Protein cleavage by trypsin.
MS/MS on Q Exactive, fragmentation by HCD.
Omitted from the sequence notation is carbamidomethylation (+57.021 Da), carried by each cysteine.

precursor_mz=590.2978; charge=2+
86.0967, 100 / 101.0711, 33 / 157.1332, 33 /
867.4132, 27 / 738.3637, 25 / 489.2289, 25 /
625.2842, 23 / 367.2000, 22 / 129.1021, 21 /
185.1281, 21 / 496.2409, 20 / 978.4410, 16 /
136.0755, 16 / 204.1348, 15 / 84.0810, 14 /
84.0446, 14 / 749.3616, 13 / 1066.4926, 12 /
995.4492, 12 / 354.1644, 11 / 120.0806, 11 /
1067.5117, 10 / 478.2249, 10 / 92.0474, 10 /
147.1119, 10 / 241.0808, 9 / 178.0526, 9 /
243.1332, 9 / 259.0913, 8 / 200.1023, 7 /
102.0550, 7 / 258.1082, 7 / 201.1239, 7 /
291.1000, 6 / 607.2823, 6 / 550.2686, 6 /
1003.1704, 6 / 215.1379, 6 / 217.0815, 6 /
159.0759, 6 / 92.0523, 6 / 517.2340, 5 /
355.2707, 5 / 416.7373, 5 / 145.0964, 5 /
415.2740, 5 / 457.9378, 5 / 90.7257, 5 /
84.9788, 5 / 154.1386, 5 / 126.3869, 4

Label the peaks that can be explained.
147.1119 (y1+) | 204.1348 (y2+) | 367.2000 (y3+) | 496.2409 (y4+) | 625.2842 (y5+) | 738.3637 (y6+) | 867.4132 (y7+) | 995.4492 (y8+) | 1066.4926 (y9+) | 185.1281 (b2+) | 129.1021 (y1-H2O+) | 478.2249 (y4-H2O+) | 607.2823 (y5-H2O+) | 978.4410 (y8-NH3+) | 489.2289 (y8-H2O++) | 157.1332 (a2+) | 200.1023 (int(AQ)) | 215.1379 (int(EL-CO)) | 241.0808 (int(EE-H2O)) | 243.1332 (int(EL)) | 258.1082 (int(QE)) | 259.0913 (int(EE)) | 84.0446 (imm(E-H2O)) | 84.0810 (imm(K-NH3)) | 86.0967 (imm(L/I)) | 101.0711 (imm(Q)) | 102.0550 (imm(E)) | 136.0755 (imm(Y))

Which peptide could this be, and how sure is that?
1. LAQELEEYGK, probability 99%

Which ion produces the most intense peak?
Assignment for m/z 86.0967: imm(L/I), i.e. the immonium ion of leucine or isoleucine.

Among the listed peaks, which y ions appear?
y1, y2, y3, y4, y5, y6, y7, y8 and y9.

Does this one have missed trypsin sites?
None present.

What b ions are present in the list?
b2.